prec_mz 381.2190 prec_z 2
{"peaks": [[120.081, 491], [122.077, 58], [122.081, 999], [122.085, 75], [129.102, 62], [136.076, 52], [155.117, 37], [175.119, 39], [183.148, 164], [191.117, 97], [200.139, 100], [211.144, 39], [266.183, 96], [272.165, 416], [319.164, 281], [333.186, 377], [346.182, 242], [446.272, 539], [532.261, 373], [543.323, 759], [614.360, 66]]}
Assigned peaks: y1+ +R = 175.119, y3+ +GT = 333.186, y4+ +L = 446.272, y5+ +P = 543.323, y5++ = 272.165, y6+ +A = 614.360, a2+ = 191.117, PL-CO internal = 183.148, PL internal = 211.144, imm F = 120.081
Best hit: FAPLGTR
Reliability: 0.99
Molecular formula: C35H56N10O9
Precursor mass error: +0.4 ppm
Bonds covered: 5 of 6
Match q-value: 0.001
From protein: Dynein heavy chain (SS50377_11139, V6M597)
Location: 511-517
Species: Spironucleus salmonicida
Stretches of unproven order: G5-T6

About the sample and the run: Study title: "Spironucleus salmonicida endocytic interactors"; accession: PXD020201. Biological source: Spironucleus salmonicida. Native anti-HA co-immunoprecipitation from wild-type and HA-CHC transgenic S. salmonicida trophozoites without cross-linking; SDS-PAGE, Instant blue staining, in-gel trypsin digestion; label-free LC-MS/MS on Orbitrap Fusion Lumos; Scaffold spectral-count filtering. Recorded for this sample: extract: native anti-HA co-immunoprecipitation eluate. Proteins were proteolysed with trypsin. Run on Orbitrap Fusion Lumos.